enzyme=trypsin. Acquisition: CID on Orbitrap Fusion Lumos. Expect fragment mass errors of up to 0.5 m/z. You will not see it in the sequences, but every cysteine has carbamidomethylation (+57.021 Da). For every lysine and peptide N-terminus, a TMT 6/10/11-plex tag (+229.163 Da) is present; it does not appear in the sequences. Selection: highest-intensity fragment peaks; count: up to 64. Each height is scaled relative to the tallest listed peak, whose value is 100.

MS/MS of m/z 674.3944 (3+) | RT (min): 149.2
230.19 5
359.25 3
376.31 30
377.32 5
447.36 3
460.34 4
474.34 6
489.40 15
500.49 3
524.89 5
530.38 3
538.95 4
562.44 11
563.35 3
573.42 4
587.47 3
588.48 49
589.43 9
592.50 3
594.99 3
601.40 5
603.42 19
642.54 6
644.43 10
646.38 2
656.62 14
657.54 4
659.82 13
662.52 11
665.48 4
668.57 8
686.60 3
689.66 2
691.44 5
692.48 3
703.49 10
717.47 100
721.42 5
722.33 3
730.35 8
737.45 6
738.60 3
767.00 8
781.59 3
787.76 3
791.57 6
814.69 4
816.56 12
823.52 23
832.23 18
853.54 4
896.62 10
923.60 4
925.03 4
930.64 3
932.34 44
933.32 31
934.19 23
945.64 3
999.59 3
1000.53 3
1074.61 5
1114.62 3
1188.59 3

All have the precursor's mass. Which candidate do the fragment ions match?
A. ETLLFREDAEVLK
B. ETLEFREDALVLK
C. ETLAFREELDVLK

C, ETLAFREELDVLK.

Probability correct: 99%
Identified fragments:
* 717.47 = b10(2+)
* 588.48 = y3
* 376.31 = y1
* 603.42 = b8(2+)
* 832.23 = y12(2+)
* 489.40 = y2
* 659.82 = b9(2+)
* 816.56 = y5
* 703.49 = y4
* 644.43 = b4
* 589.43 = y3 isotope
* 668.57 = p-18(3+)
* 767.00 = b11(2+)
* 474.34 = b6(2+)
* 791.57 = b5
* 377.32 = y1 isotope
* 1074.61 = y7
* 573.42 = b3
* 538.95 = b7(2+)
* 460.34 = b2
* 945.64 = y6
* 781.59 = y11(2+)
* 689.66 = y9(2+)